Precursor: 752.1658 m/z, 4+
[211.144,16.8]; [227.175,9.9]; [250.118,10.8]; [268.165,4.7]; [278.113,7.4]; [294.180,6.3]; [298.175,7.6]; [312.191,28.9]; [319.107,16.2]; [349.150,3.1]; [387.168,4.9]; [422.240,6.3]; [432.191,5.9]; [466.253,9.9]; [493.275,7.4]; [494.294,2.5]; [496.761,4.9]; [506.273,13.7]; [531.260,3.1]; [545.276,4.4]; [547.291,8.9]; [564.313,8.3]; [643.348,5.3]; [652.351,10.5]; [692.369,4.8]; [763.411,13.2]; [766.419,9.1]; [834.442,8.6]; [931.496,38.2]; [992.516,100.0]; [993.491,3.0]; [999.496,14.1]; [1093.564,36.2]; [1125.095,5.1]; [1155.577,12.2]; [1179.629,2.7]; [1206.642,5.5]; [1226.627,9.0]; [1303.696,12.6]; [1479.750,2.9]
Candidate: LLGNM[+15.9949]IVIVLGHHLGKDFTPAAQAAFQK (prob. 0.90)
Elemental formula: C138H221N37O36S | Calculated mass: 3004.6321 Da | Matched intensity: 32% | Bond coverage: 12 of 27 | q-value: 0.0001 | Neutral mass: 3004.634 Da
Fragment ions:
[211.144,16.8] n/a; [227.175,9.9] b2; [250.118,10.8] n/a; [268.165,4.7] n/a; [278.113,7.4] n/a; [294.180,6.3] n/a; [298.175,7.6] n/a; [312.191,28.9] n/a; [319.107,16.2] internal-GNM[+15.9949]; [349.150,3.1] n/a; [387.168,4.9] n/a; [422.240,6.3] y3; [432.191,5.9] internal-LGNM[+15.9949]; [466.253,9.9] y9^2; [493.275,7.4] y4; [494.294,2.5] n/a; [496.761,4.9] n/a; [506.273,13.7] n/a; [531.260,3.1] n/a; [545.276,4.4] b5; [547.291,8.9] y5-NH3; [564.313,8.3] y5; [643.348,5.3] n/a; [652.351,10.5] n/a; [692.369,4.8] y6; [763.411,13.2] y7; [766.419,9.1] n/a; [834.442,8.6] y8; [931.496,38.2] y9; [992.516,100.0] n/a; [993.491,3.0] n/a; [999.496,14.1] n/a; [1093.564,36.2] n/a; [1125.095,5.1] y21^2; [1155.577,12.2] n/a; [1179.629,2.7] y11; [1206.642,5.5] n/a; [1226.627,9.0] n/a; [1303.696,12.6] n/a; [1479.750,2.9] y14

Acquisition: For digestion, trypsin was used. These spectra were measured on Q Exactive Plus.